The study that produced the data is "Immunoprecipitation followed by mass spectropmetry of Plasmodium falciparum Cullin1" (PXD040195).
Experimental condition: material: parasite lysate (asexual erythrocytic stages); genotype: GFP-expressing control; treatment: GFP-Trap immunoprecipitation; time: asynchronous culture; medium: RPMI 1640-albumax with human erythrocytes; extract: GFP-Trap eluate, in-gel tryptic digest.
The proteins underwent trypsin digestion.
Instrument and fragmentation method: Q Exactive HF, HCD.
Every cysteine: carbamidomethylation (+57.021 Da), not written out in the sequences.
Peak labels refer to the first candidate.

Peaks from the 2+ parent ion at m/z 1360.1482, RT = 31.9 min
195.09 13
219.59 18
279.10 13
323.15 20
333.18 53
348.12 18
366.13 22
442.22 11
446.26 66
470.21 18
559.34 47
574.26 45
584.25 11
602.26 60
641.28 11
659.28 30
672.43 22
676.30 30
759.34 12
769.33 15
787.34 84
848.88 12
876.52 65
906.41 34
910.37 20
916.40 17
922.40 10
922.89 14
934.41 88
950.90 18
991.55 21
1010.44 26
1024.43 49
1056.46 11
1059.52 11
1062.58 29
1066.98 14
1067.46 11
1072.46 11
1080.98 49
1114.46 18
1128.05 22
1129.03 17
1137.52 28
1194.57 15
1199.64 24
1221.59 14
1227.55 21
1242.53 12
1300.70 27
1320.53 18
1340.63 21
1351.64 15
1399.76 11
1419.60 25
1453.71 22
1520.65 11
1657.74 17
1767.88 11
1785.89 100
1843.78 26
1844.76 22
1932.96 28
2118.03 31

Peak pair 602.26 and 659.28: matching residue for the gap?
The match is glycine (G): gap 57.02, residue mass 57.02.

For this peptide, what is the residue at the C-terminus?
K (lysine).

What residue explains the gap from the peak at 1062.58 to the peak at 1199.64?
Gap of 137.06 observed, consistent with residue mass 137.06 for histidine (H).

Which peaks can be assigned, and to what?
333.18 y3, 446.26 y4, 559.34 y5, 672.43 y6, 876.52 y8, 991.55 y9, 1062.58 y10, 1199.64 y11, 1300.70 y12, 1399.76 y13, 1785.89 y16, 1932.96 y17, 2118.03 y19, 1059.52 y19++, 1128.05 y20++, 279.10 b2, 366.13 b3, 602.26 b5, 659.28 b6, 787.34 b7, 934.41 b8, 1320.53 b11, 1419.60 b12, 1520.65 b13, 1843.78 b16, 922.40 b16++, 950.90 b17++, 1024.43 b18++, 1080.98 b19++, 1137.52 b20++, 1767.88 y16-H2O, 348.12 b3-H2O, 584.25 b5-H2O, 769.33 b7-H2O, 916.40 b8-H2O, 1072.46 b19-NH3++, 574.26 a5, 759.34 a7, 906.41 a8, 1351.64 precursor-NH3++, 195.09 internal-HG, 323.15 internal-HGQ, 470.21 internal-HGQF, 922.89 b16++ 13C

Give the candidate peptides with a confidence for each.
1. YDSVHGQFPCEVTHADGFLLIGEK (confident)

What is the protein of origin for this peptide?
Glyceraldehyde-3-phosphate dehydrogenase (PF3D7_1462800, Q8IKK7), residues 49 to 72.

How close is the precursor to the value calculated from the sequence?
The calculated m/z equals 1360.1447; accordingly, the error equals +2.6 ppm.

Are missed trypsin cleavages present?
No site was missed.